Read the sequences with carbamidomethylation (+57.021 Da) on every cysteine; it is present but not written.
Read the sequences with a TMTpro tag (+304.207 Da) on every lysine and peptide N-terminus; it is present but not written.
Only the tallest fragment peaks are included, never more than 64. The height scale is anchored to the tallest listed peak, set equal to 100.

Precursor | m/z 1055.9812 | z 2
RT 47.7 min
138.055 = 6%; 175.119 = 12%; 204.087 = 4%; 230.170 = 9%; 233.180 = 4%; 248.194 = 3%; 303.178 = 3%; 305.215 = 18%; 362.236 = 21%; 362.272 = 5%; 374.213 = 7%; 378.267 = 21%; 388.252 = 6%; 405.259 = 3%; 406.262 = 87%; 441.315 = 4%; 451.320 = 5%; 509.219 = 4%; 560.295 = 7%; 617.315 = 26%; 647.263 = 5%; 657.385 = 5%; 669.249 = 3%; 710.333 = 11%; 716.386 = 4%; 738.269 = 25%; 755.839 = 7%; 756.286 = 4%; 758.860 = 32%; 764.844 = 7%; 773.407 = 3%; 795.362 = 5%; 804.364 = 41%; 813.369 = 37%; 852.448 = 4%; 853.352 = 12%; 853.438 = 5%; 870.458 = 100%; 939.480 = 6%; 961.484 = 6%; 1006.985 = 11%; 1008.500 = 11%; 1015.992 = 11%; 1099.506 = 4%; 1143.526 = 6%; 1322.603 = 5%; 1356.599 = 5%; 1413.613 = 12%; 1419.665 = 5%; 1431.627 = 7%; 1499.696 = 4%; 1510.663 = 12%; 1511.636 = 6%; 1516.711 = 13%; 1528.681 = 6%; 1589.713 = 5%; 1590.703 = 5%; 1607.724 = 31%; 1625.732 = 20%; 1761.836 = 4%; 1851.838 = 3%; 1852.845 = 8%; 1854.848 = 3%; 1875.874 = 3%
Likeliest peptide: TPPGPCCS[Phospho]PGVGWAQR
Estimated confidence: firm
Formula: C81[13C]7H137N24[15N]2O28PS2 | Calculated mass: 2109.9450 Da | Precursor error: +1.3 ppm | Protein: Cytoplasmic tRNA 2-thiolation protein 2 (CTU2, Q2VPK5) | Protein positions: 428-443 | Protein's organism: Homo sapiens | Neutral mass: 2109.948 Da
Fragment annotation: 175.12 (y1+ +R), 303.18 (y2+ +Q), 374.21 (y3+ +A), 560.30 (y4+ +W), 617.32 (y5+ +G), 716.39 (y6+ +V), 773.41 (y7+ +G), 870.46 (y8+ +P), 853.35 (y15++), 406.26 (b1+ +T), 657.39 (b4+ +PPG), 853.44 (y8-NH3+), 939.48 (y9-H3PO4+), 1099.51 (y10-H3PO4+), 1356.60 (y12-H3PO4+), 1413.61 (y13-H3PO4+), 1510.66 (y14-H3PO4+), 755.84 (y14-H3PO4++), 1607.72 (y15-H3PO4+), 804.36 (y15-H3PO4++), 1143.53 (b8-H3PO4+), 378.27 (a1+), 1006.99 (precursor-H3PO4++), 509.22 (internal PPGPC), 669.25 (internal PPGPCC), 305.22 (cleaved tag)

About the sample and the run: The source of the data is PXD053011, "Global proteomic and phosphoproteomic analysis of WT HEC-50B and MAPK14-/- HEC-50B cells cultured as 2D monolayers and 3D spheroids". The sample originates from Homo sapiens. The sample: strain: HEC-50B; material: cells; time: 12 days culture; extract: phosphopeptides (Fe-NTA enrichment); mixed conditions: wild type and MAPK14 knockout, 2D monolayer and 3D spheroid; fraction: 4. The digesting enzyme was trypsin. How were the spectra acquired? On Orbitrap Exploris 480, using HCD.